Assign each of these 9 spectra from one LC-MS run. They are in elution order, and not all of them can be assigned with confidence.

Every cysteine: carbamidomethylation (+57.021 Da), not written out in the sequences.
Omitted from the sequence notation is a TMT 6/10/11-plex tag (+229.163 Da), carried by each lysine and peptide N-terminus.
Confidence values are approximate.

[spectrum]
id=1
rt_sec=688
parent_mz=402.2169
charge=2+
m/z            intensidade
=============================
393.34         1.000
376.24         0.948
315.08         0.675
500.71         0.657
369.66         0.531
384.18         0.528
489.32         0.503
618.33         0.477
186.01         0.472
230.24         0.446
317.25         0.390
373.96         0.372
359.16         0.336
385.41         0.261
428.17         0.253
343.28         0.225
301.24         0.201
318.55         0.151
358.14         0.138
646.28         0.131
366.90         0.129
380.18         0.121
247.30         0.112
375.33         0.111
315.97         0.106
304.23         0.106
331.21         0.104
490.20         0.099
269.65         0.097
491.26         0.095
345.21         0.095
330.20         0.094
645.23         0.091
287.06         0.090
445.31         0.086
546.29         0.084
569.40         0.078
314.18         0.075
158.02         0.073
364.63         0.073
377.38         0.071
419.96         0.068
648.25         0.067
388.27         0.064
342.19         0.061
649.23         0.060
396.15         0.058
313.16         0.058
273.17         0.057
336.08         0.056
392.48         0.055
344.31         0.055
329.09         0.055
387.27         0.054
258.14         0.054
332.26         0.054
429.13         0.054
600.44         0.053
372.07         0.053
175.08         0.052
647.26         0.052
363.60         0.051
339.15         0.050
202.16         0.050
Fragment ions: no assignments
First choice: no reliable match
Measured neutral mass: 802.419 Da

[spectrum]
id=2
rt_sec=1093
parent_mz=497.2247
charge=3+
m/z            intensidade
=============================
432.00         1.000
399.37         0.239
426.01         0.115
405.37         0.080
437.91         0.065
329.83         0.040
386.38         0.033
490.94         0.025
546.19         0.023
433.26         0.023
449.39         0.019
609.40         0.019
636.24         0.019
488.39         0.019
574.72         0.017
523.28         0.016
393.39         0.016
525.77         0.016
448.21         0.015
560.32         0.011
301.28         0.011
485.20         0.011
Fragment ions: no assignments
First choice: no reliable match
Measured neutral mass: 1488.652 Da

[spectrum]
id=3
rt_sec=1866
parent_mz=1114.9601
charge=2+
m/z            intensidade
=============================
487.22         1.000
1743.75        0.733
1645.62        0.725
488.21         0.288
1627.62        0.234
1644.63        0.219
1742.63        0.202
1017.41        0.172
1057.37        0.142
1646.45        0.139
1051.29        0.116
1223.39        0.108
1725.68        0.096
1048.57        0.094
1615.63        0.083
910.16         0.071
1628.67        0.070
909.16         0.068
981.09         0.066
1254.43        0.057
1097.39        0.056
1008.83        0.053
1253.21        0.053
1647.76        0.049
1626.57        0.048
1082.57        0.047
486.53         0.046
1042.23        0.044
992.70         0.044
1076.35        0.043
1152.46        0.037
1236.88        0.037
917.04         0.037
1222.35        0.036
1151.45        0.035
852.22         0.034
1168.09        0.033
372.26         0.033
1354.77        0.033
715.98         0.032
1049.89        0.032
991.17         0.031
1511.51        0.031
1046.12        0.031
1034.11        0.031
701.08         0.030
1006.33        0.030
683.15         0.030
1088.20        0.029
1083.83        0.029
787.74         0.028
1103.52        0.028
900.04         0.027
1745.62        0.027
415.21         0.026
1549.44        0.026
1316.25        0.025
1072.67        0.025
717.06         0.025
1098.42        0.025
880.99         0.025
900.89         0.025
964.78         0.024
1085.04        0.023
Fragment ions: no assignments
First choice: not identified
Measured neutral mass: 2227.906 Da

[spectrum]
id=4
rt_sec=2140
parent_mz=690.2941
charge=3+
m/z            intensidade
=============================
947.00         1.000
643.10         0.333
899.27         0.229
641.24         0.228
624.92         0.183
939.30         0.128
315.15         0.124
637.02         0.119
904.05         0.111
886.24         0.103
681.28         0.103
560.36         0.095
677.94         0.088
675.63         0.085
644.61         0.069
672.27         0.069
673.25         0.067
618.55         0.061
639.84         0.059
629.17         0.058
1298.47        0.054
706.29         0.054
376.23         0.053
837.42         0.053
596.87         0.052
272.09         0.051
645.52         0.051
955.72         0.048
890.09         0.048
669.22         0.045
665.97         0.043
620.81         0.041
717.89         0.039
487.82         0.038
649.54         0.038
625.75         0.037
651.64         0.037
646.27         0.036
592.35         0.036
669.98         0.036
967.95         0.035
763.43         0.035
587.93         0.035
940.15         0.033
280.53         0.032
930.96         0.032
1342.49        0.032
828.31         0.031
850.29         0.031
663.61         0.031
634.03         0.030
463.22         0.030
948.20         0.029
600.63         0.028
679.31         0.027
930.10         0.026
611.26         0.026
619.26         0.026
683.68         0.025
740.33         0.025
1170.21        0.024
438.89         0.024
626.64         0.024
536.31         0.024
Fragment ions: no assignments
First choice: unidentified
Measured neutral mass: 2067.860 Da

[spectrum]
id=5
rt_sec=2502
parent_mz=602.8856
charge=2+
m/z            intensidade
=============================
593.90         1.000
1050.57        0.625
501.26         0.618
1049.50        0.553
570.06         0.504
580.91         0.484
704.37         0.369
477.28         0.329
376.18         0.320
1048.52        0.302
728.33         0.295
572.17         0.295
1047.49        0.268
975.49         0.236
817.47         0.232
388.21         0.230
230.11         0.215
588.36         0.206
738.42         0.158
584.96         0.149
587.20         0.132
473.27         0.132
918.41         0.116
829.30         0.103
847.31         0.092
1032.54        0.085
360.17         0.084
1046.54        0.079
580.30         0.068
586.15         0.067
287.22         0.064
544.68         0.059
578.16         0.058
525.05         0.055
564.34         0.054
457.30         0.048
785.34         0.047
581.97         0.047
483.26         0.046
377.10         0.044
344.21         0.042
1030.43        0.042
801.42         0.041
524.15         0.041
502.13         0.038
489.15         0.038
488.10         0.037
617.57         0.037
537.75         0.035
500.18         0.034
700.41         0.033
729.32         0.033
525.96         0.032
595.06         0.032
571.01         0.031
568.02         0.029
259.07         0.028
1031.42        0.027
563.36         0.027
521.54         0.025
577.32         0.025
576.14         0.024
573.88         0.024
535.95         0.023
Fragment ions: y1 +K 376.18, y2 +T 477.28, y4 +VQ 704.37, y5 +L 817.47, y6 +T 918.41, b1 +G 287.22, b2 +T 388.21, b3 +L 501.26, b5 +VQ 728.33, b6 +T 829.30, y3-H2O 587.20, y3-NH3 588.36, b3-H2O 483.26, a1 259.07, a2 360.17, a3 473.27, a5 700.41, a6 801.42, parent-H2O^2 593.90, y1 iso1 377.10, b3 iso1 502.13, b5 iso1 729.32
First choice: GTLVQTK
Certainty: 0.60
Measured neutral mass: 1203.757 Da

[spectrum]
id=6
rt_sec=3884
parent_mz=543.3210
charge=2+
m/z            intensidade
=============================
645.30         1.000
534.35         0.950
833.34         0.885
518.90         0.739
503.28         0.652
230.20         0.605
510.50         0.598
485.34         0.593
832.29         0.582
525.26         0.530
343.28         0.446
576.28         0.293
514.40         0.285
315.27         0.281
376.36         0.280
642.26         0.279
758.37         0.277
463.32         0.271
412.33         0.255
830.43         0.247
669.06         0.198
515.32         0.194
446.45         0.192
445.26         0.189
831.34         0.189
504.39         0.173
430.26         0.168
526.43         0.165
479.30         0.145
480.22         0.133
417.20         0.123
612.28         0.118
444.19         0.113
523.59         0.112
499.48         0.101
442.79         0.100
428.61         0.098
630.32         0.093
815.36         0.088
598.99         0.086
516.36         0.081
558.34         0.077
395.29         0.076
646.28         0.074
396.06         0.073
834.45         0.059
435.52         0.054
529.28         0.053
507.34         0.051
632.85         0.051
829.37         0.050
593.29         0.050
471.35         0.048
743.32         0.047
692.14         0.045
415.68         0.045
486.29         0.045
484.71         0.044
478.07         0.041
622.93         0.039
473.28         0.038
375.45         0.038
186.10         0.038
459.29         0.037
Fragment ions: y3 +PAR 343.28, y4 +T 444.19, b3 +AGR 514.40, b5 +GA 642.26, b6 +T 743.32, parent-H2O^2 534.35
First choice: AGRGATPAR
Certainty: 0.30
Measured neutral mass: 1084.627 Da

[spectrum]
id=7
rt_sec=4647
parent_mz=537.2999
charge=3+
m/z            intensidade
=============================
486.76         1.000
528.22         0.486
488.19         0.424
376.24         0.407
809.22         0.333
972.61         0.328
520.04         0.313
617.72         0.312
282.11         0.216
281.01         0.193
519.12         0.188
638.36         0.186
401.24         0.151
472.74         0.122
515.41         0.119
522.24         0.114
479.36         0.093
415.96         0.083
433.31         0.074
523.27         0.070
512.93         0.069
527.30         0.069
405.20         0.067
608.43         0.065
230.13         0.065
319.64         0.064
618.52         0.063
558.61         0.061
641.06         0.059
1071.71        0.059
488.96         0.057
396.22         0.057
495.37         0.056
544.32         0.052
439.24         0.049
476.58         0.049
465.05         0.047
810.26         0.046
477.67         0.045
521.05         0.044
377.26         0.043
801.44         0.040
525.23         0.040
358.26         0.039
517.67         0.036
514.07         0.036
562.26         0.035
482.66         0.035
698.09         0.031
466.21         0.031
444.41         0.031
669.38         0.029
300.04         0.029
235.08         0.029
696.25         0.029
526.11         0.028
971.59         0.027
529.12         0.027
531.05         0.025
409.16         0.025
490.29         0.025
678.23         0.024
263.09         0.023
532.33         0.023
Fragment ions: y1 +K 376.24, y3 +VY 638.36, y4 +Y 801.44, y4^2 401.24, b4 696.25, b5 +I 809.22, b5^2 405.20, b6 +Y 972.61, b6^2 486.76, b7 +V 1071.71, b8^2 +Y 617.72, y1-H2O 358.26, y2-NH3 522.24, y1 iso1 377.26, b5 iso1 810.26
First choice: ESYSIYVYK
Certainty: 0.75
Measured neutral mass: 1608.878 Da

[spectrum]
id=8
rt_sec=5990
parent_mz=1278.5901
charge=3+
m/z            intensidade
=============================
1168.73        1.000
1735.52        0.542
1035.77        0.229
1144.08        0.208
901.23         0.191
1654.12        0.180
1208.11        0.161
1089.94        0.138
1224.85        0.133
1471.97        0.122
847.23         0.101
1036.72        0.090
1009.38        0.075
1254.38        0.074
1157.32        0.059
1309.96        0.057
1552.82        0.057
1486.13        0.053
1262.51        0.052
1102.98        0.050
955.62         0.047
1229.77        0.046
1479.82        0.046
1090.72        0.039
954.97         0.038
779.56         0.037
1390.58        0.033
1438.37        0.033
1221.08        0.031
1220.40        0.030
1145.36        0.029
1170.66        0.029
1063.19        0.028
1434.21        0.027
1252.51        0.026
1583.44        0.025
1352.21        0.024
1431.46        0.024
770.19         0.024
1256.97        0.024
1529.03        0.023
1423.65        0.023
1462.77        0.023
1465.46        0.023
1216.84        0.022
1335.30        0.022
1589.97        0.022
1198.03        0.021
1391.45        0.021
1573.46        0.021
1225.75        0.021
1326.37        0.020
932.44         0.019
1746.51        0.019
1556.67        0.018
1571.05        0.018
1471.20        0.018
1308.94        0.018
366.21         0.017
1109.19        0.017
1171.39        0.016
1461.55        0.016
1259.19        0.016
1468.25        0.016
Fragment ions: no assignments
First choice: not identified
Measured neutral mass: 3832.748 Da

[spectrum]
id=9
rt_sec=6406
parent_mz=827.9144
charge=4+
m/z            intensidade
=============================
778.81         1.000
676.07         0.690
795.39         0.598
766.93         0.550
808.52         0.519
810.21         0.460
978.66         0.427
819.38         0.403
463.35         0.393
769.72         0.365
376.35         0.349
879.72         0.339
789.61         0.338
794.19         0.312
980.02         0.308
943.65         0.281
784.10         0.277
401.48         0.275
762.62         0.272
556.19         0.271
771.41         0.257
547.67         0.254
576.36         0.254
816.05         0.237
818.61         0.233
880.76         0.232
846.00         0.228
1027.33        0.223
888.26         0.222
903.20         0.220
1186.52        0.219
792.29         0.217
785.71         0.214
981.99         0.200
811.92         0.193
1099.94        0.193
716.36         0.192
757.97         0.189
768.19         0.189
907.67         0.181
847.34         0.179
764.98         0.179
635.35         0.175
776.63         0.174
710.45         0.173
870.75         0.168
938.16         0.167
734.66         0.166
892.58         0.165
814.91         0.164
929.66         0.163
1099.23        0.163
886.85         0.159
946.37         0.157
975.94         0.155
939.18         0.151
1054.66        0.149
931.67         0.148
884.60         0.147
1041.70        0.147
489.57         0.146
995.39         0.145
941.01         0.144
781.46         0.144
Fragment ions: y1 +K 376.35, y2 +S 463.35, y3 +L 576.36, y5^2 +PQ 401.48, y12^2 768.19, y16^2 980.02, b7 995.39, b13^2 816.05, b16^2 +SGS 931.67, b13-H3PO4^2 766.93
First choice: SFAELSMVGQAS(ph)ISGSEDITTSPQLSK
Certainty: 0.30
Runners-up: SFAELSMVGQASISGSEDITTS(ph)PQLSK, 0.15; SFAELSMVGQASISGS(ph)EDITTSPQLSK, 0.10; SFAELSMVGQASIS(ph)GSEDITTSPQLSK, 0.05
The doubt is over which residue is modified.
Measured neutral mass: 3307.628 Da

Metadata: This one is from Homo sapiens. The sample: strain: HEK293T; material: cells; extract: phosphopeptide enrichment (Fe-NTA); fraction: 1. Cleaved with trypsin. Fragmentation: CID; instrument: Orbitrap Fusion Lumos. Low-resolution MS/MS; allow 0.5 m/z on fragment masses.